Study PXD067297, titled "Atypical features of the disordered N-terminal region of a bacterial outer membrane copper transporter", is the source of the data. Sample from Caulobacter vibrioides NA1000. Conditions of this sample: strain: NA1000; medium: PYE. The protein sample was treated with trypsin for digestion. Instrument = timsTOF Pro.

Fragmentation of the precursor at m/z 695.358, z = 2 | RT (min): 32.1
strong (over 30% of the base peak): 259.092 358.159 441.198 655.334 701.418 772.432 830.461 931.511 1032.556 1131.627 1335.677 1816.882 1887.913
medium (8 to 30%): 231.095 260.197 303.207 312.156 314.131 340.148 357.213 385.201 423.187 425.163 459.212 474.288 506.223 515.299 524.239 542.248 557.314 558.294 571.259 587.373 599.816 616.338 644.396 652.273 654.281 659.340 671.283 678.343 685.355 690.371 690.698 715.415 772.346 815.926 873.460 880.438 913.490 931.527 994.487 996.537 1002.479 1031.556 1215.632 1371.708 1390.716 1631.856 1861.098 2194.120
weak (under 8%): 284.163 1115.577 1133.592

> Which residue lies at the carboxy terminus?
K = lysine.

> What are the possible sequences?
#1 EEVTTEGGLDVIK: very strong, 99%

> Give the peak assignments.
a2+ (231.095) | b2+ (259.092) | y2+ (260.197) | b3-H2O+ (340.148) | b3+ (358.159) | b4-H2O+ (441.198) | b4+ (459.212) | y4+ (474.288) | b5-H2O+ (542.248) | y11-H2O++ (557.314) | y5+ (587.373) | y6+ (644.396) | b6-H2O+ (671.283) | y7+ (701.418) | y8+ (830.461) | y9-H2O+ (913.490) | y9+ (931.511) | y10+ (1032.556) | y11+ (1131.627)

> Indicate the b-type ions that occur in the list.
b2, b3 and b4.

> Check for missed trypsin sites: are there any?
There are none.